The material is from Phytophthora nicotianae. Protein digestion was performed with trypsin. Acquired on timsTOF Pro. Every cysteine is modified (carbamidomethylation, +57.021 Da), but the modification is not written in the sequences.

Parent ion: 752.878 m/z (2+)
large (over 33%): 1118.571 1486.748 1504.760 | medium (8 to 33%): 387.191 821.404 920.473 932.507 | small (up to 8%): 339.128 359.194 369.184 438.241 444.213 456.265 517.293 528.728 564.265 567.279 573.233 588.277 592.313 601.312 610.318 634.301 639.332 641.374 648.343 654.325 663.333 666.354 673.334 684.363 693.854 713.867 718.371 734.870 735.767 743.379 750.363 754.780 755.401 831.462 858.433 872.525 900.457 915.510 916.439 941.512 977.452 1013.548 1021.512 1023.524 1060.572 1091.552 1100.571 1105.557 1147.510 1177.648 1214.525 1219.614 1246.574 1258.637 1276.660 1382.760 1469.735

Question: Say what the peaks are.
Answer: 564.265: y5, 663.333: y6, 750.363: y7, 821.404: y8, 920.473: y9, 1021.512: y10, 1118.571: y11, 1219.614: y12, 610.318: y12^2, 1276.660: y13, 387.191: b4, 684.363: b7, 755.401: b8, 941.512: b10, 1100.571: y11-H2O, 601.312: y12-H2O^2, 1258.637: y13-H2O, 369.184: b4-H2O, 567.279: b6-H2O, 666.354: b7-H2O, 359.194: a4, 1504.760: p

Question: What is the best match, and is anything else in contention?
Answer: EVGTPTVASVSSENK
Reliability: very strong, 99%

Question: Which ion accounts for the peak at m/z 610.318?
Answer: Identity of m/z 610.318: y12^2 - the last 12 residues (TPTVASVSSENK), charge 2+.

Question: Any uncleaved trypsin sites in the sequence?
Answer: No missed sites.